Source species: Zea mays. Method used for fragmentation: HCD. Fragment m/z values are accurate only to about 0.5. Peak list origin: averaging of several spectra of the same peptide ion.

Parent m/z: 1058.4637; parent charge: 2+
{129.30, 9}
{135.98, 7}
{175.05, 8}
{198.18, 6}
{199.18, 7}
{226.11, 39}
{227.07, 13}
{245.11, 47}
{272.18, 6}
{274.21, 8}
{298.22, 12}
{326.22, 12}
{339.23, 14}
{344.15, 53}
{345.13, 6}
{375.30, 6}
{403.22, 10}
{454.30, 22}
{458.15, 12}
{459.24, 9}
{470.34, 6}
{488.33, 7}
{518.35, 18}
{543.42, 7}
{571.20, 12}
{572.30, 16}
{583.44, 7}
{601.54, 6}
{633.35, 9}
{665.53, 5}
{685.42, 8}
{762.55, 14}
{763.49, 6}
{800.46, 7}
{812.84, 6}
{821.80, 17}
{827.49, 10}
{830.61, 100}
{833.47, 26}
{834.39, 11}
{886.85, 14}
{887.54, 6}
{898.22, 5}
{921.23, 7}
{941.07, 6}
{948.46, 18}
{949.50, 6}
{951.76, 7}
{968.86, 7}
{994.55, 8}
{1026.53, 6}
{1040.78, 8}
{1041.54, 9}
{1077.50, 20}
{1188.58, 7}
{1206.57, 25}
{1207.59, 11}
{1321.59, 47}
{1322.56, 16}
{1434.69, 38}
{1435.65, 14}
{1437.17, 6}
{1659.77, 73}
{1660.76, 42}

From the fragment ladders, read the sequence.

The neutral mass of the precursor (m/z 1058.4637, 2+) is 2114.913 Da.

Take water plus a proton (19.018) as the start and read the y series from the C-terminus:
y1 175.05: +156.03 = R
y2 274.21: +99.16 = V
y3 403.22: +129.01 = E
y4 518.35: +115.13 = D
y5 633.35: +115.00 = D
y6 762.55: +129.20 = E
y7 833.47: +70.92 = A
y8 948.46: +114.99 = D
y9 1077.50: +129.04 = E
y10 1206.57: +129.07 = E
y11 1321.59: +115.02 = D
y12 1434.69: +113.10 = L/I
y14 1659.77: +225.08 = perhaps K/Q + P (order unknown)
Spacing between the final y ion and MH+: 456.15 = an unassigned stretch

b-ion ladder, read starting at the N-terminus, from a single proton (1.007):
b2 245.11: +244.10 = perhaps D + E, or F + P, or L/I + M, or M(+15.99) + P (order unknown)
b3 344.15: +99.04 = V

b 344.15 plus y 1659.77 differs from the neutral mass plus two protons by 113.01 = L/I

So far the sequence reads {244.10}VL{225.08}LDEEDAEDDEVR, with masses in place of the unread parts. Each L may be isoleucine.

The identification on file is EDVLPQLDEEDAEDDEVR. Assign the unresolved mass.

244.10 = ED (calculated 244.070)
225.08 = PQ (calculated 225.111)
The whole peptide comes to 2114.913 Da, against 2114.913 measured.

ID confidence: secure
Annotated peaks:
| m/z | ion |
|---|---|
| 175.05 | y1 |
| 274.21 | y2 |
| 403.22 | y3 |
| 518.35 | y4 |
| 633.35 | y5 |
| 762.55 | y6 |
| 833.47 | y7 |
| 948.46 | y8 |
| 1077.50 | y9 |
| 1206.57 | y10 |
| 1321.59 | y11 |
| 1434.69 | y12 |
| 1659.77 | y14 |
| 830.61 | y14²⁺ |
| 886.85 | y15²⁺ |
| 245.11 | b2 |
| 344.15 | b3 |
| 1188.58 | y10-H2O |
| 326.22 | b3-H2O |
| 665.53 | b6-NH3 |
| 763.49 | y6+i |
| 834.39 | y7+i |
| 949.50 | y8+i |
| 1207.59 | y10+i |
| 1322.56 | y11+i |
| 1435.65 | y12+i |
| 1660.76 | y14+i |